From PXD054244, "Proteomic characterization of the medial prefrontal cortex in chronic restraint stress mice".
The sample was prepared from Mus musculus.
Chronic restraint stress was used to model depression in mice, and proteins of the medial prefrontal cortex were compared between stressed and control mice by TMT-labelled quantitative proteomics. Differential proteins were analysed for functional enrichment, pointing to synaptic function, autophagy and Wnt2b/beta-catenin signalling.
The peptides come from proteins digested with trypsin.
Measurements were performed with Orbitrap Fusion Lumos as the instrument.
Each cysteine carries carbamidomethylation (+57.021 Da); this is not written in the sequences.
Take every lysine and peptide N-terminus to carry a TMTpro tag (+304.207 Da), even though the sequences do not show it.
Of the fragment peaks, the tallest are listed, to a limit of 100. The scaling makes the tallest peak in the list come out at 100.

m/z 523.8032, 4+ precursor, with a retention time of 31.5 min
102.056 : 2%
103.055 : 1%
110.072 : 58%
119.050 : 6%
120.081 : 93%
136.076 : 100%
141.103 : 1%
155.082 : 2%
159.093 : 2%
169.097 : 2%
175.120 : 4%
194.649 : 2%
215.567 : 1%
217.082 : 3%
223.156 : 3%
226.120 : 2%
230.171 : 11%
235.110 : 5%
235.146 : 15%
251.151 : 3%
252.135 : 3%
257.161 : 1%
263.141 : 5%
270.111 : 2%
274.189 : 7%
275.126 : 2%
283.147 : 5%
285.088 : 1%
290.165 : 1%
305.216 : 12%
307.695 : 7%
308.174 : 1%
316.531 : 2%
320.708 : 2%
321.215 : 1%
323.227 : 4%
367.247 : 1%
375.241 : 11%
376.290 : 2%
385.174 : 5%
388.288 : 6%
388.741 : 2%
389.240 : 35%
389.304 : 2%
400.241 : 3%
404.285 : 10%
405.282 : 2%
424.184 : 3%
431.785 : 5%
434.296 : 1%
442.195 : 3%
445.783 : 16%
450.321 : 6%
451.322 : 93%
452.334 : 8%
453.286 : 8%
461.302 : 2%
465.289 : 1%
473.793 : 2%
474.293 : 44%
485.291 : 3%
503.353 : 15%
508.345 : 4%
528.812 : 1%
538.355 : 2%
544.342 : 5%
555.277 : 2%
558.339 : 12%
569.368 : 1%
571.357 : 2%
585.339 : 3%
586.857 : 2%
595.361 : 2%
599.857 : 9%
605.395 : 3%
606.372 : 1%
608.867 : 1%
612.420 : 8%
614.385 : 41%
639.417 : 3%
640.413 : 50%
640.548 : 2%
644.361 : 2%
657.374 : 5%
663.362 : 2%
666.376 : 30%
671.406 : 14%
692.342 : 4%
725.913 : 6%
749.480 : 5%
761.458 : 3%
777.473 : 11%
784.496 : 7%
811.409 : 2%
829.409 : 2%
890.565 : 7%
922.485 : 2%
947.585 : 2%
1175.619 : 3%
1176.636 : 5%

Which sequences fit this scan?
1. VVHHLGPATDFYK (confidence 99%)

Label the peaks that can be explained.
Y immonium 136.076, F immonium 120.081, y1 451.322, H immonium 110.072, b3 640.413, b6²⁺ 474.293, y2 614.385, b4²⁺ 389.240, b10²⁺ 666.376, b5²⁺ 445.783, b2 503.353, whole tag 305.216, b8²⁺ 558.339, b4 777.473, b1 404.285, b9-H2O²⁺ 599.857, a3 612.420, b5 890.565, y2²⁺ 307.695, a4 749.480, int PATD 385.174, b10-H2O²⁺ 657.374, y3 761.458, int HL 251.151, int HL-CO 223.156, int TD 217.082, int GP 155.082, b6 947.585, a1 376.290, int PA 169.097, int GPA 226.120, b6³⁺ 316.531, b3²⁺ 320.708, int HH 275.126, y1-NH3 434.296, int HLG 308.174, b6-H2O²⁺ 465.289, b9²⁺ 608.867, int PA-CO 141.103

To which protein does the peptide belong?
SEC24 homolog B, COPII coat complex component (Sec24b, Q80ZX0), residues 820 to 832.

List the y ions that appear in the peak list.
y1, y2 and y3.

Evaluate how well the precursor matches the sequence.
Calculated m/z 523.8013 implies an error of +3.6 ppm.

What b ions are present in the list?
b1, b2, b3, b4, b5, b6, b8, b9 and b10.